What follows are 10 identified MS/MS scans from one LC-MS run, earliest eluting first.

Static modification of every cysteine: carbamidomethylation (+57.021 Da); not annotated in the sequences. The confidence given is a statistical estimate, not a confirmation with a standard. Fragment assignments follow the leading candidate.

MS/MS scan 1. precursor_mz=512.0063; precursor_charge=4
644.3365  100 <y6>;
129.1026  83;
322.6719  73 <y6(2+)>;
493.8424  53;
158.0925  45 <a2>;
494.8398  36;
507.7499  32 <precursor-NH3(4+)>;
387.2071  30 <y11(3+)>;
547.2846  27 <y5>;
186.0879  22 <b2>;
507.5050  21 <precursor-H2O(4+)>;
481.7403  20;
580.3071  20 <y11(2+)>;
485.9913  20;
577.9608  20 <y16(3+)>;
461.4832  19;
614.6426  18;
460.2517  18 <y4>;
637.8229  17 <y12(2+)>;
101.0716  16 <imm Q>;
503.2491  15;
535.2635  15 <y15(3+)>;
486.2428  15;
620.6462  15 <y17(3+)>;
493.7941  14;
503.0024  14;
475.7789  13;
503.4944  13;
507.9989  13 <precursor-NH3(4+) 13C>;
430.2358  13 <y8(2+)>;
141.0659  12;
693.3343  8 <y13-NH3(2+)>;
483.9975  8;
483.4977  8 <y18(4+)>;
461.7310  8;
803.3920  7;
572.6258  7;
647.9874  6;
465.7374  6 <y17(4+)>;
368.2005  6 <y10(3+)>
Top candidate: NAQKSNQN(+0.98)GKDSKPSSTPR
P(correct): 0.95
Other possibilities: nothing close

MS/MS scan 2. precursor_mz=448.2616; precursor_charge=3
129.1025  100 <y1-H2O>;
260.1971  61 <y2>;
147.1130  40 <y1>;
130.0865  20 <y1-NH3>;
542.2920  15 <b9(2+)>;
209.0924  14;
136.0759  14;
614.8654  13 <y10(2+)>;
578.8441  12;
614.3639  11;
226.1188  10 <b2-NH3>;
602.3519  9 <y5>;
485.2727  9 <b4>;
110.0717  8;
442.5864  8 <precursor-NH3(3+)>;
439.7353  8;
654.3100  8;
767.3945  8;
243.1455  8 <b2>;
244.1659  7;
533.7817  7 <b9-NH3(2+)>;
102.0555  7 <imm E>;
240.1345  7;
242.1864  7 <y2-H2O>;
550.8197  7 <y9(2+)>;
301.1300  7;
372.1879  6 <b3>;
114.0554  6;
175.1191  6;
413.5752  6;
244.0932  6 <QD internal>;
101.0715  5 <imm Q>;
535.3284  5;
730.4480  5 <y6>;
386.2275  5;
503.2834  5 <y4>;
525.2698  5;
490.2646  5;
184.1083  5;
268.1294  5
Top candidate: NKELQKVQDIK
P(correct): 0.99
Other possibilities: nothing close

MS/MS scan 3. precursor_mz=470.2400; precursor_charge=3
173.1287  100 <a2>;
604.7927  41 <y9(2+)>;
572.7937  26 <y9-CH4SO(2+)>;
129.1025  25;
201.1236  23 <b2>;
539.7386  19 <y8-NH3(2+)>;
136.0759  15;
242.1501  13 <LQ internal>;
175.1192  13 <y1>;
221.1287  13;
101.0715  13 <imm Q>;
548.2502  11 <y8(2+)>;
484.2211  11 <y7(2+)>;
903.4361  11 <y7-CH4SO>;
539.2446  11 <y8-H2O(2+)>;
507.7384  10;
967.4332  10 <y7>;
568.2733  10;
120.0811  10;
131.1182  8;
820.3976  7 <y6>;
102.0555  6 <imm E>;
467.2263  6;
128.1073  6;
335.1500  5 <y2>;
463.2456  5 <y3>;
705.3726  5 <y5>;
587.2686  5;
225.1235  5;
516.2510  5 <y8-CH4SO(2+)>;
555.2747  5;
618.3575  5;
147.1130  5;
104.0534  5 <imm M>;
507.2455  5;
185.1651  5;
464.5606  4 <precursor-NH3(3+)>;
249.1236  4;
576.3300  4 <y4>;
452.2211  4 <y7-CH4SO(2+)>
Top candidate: TVLQM(+15.99)DELKCR
P(correct): 0.90
Other possibilities: nothing close

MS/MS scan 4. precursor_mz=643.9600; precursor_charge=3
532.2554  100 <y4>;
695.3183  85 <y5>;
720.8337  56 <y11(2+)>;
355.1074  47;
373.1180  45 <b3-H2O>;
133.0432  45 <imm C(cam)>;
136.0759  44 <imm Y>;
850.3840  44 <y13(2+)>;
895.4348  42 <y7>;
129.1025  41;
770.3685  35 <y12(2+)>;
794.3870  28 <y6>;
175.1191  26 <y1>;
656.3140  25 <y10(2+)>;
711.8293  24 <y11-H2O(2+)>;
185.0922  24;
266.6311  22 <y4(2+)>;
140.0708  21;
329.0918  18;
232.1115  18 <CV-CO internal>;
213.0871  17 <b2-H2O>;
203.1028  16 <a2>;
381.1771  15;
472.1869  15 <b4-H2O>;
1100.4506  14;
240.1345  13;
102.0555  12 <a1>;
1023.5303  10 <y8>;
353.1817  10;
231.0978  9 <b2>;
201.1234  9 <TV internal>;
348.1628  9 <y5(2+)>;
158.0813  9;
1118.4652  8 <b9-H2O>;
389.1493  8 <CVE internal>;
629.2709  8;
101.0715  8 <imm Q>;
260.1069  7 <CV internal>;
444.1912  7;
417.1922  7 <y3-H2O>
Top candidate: ETCVECQKTVYPMER
P(correct): 0.90
Other possibilities: nothing close

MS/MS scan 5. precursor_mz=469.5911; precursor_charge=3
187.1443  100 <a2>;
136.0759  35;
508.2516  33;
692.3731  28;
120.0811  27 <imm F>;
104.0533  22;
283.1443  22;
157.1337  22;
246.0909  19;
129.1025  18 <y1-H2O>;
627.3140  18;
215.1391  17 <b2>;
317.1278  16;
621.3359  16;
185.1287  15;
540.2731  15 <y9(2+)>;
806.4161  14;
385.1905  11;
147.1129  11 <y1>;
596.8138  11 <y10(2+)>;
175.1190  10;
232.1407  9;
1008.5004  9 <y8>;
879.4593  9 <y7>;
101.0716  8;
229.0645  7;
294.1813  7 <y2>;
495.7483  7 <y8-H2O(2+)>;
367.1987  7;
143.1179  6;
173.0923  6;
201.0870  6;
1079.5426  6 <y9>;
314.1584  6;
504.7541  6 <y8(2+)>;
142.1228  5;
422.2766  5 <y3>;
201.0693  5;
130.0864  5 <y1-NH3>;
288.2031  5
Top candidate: TILAENDEVKFK
P(correct): 0.99
Other possibilities: nothing close

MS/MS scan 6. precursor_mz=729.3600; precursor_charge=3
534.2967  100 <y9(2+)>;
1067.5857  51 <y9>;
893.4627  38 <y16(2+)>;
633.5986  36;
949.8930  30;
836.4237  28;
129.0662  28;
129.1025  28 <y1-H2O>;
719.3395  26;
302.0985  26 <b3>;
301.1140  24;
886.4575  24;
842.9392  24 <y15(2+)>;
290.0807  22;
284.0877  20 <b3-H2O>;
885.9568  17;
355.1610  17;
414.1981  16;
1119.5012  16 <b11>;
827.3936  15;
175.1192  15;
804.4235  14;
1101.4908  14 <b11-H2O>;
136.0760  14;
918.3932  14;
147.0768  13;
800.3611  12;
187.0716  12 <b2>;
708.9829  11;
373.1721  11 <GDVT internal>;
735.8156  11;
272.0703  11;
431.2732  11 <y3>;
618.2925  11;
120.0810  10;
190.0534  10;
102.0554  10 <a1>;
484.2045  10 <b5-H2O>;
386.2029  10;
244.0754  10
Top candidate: EGDVTSGMVKDPPDVLDRQK
P(correct): 0.90
Other possibilities: nothing close

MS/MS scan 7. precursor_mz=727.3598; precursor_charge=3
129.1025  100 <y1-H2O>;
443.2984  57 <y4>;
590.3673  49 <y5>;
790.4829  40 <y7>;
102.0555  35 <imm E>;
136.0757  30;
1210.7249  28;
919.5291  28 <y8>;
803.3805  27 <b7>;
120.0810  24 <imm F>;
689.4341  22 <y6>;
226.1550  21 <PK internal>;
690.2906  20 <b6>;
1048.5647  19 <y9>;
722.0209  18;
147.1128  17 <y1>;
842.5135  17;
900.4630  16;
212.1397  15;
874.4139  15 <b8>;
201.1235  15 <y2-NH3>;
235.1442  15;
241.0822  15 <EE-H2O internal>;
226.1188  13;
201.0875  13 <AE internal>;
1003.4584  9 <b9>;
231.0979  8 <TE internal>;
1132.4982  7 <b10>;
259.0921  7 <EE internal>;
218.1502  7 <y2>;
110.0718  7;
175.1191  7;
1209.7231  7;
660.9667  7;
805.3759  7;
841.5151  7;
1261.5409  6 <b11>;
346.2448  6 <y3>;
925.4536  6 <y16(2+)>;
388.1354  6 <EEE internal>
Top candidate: SDKTEEIAEEEETVFPKAK
P(correct): 0.99
Other possibilities: nothing close

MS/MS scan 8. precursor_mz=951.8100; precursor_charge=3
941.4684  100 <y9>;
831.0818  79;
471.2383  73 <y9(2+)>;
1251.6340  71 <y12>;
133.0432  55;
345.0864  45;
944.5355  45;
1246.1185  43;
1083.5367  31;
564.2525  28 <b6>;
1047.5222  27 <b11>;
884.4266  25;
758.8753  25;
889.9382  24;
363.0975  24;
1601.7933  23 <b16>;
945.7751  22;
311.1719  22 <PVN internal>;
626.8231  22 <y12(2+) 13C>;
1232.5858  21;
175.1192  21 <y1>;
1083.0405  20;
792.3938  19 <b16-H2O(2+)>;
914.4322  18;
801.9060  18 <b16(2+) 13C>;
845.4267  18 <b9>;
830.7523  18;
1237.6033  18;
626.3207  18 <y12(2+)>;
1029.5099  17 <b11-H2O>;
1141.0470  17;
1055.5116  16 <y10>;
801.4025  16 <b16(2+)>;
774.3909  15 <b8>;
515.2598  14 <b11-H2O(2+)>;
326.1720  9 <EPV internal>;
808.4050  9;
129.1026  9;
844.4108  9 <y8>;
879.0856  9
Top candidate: HGGSPQPLATTPLSQEPVNPPSEASPTR via the M+1 peak
P(correct): 0.90
Other possibilities: nothing close

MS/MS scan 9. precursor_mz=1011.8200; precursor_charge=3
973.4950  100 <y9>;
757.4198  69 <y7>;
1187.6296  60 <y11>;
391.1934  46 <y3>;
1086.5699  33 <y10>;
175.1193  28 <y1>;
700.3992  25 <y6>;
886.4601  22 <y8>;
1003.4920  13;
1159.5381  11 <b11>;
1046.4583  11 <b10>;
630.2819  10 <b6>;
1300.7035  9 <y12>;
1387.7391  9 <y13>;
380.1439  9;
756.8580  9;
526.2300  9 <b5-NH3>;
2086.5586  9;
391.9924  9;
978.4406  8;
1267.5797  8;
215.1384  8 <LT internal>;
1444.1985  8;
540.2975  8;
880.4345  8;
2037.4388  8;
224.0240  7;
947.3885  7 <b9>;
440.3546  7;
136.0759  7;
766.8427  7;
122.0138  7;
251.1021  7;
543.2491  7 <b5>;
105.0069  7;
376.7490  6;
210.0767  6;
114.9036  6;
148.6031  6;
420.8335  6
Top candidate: ANDNKSMADVLGDGGNSSLTISEGPIVSER
P(correct): 0.99
Other possibilities: nothing close

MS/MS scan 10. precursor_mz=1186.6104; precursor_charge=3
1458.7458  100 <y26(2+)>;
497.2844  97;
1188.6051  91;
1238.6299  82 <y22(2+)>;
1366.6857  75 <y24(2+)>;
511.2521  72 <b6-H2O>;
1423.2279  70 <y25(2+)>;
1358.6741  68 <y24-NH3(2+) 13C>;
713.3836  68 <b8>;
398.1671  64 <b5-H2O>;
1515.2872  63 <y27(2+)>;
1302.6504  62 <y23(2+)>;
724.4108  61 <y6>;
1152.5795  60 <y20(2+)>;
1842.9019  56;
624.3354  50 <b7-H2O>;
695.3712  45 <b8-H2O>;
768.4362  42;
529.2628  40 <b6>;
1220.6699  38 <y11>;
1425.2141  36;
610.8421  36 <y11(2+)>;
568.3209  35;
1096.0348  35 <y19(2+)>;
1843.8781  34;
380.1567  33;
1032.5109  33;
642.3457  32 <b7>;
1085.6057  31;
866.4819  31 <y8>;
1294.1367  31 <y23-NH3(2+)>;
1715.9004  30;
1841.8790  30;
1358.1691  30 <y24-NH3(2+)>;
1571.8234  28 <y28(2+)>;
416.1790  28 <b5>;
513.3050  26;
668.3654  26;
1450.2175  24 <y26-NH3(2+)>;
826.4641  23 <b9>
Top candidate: EAGSALLALQQTALQEDQENINPEKAAPVQQPR
P(correct): 0.90
Other possibilities: nothing close

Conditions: Derived from Homo sapiens. The enzyme used for digestion was trypsin. Method used for fragmentation: HCD.